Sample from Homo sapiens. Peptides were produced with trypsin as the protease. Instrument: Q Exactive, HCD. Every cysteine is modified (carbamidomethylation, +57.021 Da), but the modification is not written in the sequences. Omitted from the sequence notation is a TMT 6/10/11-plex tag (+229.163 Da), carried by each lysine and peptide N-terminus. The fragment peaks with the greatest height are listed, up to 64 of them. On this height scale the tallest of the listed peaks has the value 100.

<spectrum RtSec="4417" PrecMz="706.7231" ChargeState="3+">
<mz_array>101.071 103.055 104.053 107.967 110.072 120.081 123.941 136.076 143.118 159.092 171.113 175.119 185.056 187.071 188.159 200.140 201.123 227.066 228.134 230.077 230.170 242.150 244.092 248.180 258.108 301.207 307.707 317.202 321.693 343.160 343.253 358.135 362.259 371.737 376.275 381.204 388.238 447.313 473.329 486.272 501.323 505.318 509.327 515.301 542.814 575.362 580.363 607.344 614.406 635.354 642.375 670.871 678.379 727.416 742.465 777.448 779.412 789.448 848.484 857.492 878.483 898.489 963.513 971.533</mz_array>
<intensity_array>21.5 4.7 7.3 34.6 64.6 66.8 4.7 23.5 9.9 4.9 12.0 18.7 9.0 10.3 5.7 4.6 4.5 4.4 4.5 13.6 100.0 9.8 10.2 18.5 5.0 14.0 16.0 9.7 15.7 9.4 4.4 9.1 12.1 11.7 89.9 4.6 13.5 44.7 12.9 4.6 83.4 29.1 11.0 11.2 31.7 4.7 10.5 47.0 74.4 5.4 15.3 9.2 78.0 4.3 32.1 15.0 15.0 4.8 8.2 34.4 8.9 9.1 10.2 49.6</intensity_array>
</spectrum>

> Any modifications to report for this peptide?
The answer is no.

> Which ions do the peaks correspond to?
376.275,y1 +K
447.313,y2 +A
607.344,y3 +C
678.379,y4 +A
777.448,y5 +V
848.484,y6 +A
963.513,y7 +D
317.202,b1 +S
388.238,b2 +A
501.323,b3 +L
614.406,b4 +L
742.465,b5 +Q
857.492,b6 +D
971.533,b7 +N
473.329,a3
143.118,int. AV-CO
171.113,int. AV
187.071,int. AD
200.140,int. NI-CO
228.134,int. NI
230.077,int. DN
242.150,int. LQ
244.092,int. QD
258.108,int. ADA
343.160,int. DNI
358.135,int. QDN
101.071,immonium Q
230.170,cleaved tag

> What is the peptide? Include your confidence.
SALLQDNIADAVACAK
Posterior probability: 0.99
Runners-up: none